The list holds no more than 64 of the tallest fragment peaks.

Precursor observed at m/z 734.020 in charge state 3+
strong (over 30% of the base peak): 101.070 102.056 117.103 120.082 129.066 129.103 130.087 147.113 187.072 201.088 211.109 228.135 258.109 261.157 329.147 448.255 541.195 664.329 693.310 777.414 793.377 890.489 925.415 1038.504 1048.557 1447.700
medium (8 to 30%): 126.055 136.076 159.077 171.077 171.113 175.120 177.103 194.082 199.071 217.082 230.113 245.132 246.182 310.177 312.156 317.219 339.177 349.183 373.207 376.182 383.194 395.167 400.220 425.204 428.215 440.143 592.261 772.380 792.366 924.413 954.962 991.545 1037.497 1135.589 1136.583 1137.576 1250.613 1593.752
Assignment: VQTDVSM[Oxidation]FANRYPQDDAVK [fairly high]
Modifications: oxidation on M7 | Monoisotopic mass: 2199.0266 Da | Intensity explained: 21% | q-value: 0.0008 | From protein: DUF1565 domain-containing protein (HMPREF9195_00873, A0AA87NR68) | Protein positions: 403-421 | Observed mass: 2199.038 Da
Peak assignments:
| m/z | ion |
|---|---|
| 101.070 | imm. Q |
| 120.082 | imm. F |
| 129.103 | y_1-H2O |
| 130.087 | y_1-NH3 |
| 136.076 | imm. Y |
| 147.113 | y_1 |
| 211.109 | b_2-NH3 |
| 228.135 | b_2 |
| 246.182 | y_2 |
| 312.156 | b_3-NH3 |
| 317.219 | y_3 |
| 772.380 | y_7 |
| 924.413 | b_8 |

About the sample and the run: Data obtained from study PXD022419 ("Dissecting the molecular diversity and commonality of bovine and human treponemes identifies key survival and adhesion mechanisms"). The sample was digested using trypsin. Instrument = Q Exactive.